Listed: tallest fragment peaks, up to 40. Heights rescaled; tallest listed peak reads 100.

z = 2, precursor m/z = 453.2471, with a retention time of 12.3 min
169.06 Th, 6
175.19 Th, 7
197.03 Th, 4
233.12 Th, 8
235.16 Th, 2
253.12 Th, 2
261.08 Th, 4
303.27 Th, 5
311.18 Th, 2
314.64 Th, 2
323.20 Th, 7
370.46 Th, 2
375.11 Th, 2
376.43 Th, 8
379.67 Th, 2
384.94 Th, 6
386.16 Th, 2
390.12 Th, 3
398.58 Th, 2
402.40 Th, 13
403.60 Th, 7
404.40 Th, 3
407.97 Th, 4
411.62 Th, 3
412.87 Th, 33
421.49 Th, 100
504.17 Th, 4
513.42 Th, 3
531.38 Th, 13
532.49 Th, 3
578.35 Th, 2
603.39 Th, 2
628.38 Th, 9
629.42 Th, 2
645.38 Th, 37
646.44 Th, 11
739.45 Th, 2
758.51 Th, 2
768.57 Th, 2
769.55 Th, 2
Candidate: M[Oxidation]LNEVKR (confidence 0.99)
Modifications: oxidation on M1
Calculated monoisotopic mass: 904.4800 Da
Precursor mass error: -0.4 ppm
Intensity explained: 39%
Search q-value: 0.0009
Protein match: Kininogen-1 (KNG1, P01042)
Protein positions: 178-184
Measured neutral mass: 904.480 Da
Cleavage: one end was not made by the enzyme
Peaks accounted for:
645.38  y5
531.38  y4
402.40  y3
646.44  y5 13C
628.38  y5-17
233.12  a2
323.20  y5^2
175.19  y1
303.27  y2
261.08  b2
504.17  b4
532.49  y4 13C
513.42  y4-18
629.42  y5-17 13C
758.51  y6

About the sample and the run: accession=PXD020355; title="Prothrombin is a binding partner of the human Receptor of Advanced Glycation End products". Source organism: Homo sapiens. Sample conditions: material: plasma; extract: pull-down eluate, SDS-PAGE gel band, trypsin and chymotrypsin in-gel digest; fraction: gel spot 36. Protease for the digest: trypsin. Which instrument and fragmentation? LTQ Orbitrap and CID. MS2 resolution: low (0.5 m/z tolerance).